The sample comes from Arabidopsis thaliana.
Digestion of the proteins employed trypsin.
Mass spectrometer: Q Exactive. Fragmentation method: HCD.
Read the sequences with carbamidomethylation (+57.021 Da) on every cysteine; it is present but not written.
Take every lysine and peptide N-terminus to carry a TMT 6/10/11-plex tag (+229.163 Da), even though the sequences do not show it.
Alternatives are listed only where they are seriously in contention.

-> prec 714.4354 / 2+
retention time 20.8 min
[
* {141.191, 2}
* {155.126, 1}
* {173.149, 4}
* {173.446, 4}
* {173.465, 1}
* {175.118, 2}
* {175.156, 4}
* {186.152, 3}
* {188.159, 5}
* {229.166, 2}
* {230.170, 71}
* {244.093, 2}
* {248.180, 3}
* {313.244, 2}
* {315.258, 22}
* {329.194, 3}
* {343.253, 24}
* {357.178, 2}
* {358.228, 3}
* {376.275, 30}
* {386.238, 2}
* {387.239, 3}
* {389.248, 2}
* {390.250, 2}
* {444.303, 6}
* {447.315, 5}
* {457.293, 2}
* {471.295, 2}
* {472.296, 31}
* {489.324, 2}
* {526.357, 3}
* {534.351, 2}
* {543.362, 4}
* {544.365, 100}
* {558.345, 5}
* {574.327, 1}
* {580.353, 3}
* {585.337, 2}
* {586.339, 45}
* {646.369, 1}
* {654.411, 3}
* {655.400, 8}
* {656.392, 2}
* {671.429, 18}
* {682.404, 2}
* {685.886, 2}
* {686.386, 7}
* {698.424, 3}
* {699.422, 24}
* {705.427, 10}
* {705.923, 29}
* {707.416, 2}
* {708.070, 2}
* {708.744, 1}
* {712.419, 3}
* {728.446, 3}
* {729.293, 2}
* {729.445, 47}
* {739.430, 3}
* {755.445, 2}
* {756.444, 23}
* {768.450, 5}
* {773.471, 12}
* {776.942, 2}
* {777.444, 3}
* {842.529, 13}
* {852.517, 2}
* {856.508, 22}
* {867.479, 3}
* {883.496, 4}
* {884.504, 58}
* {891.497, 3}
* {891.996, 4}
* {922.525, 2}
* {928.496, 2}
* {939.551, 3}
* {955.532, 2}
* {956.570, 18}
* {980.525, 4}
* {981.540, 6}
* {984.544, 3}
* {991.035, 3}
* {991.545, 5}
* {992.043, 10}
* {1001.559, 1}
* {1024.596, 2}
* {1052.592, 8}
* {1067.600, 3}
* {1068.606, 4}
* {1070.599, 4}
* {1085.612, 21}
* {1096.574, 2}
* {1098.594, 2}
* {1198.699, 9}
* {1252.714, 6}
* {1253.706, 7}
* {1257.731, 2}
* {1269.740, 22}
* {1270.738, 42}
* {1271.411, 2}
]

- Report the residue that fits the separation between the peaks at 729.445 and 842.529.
  It works out to 113.084, which fits leucine or isoleucine (L/I) (residue mass 113.084).

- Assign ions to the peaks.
  376.28 [y1], 447.32 [y2], 544.37 [y3], 729.45 [y5], 842.53 [y6], 956.57 [y7], 1085.61 [y8], 343.25 [b1], 472.30 [b2], 586.34 [b3], 699.42 [b4], 756.44 [b5], 884.50 [b6], 1052.59 [b8], 526.36 [y3-H2O], 654.41 [y4-H2O], 655.40 [y4-NH3], 712.42 [y5-NH3], 939.55 [y7-NH3], 1067.60 [y8-H2O], 867.48 [b6-NH3], 315.26 [a1], 444.30 [a2], 558.35 [a3], 671.43 [a4], 728.45 [a5], 856.51 [a6], 1024.60 [a8], 705.43 [prec-H2O²⁺], 705.92 [prec-NH3²⁺], 244.09 [int. EN], 357.18 [int. ENI], 230.17 [tag ion], 1068.61 [y8-H2O M+1]

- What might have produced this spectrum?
  IENIGQPAK
Match probability: 99%

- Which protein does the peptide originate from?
  PsbP domain-containing protein 4, chloroplastic (PPD4, O49292), residues 171 to 179 (not unique: other genes encoding it, 1).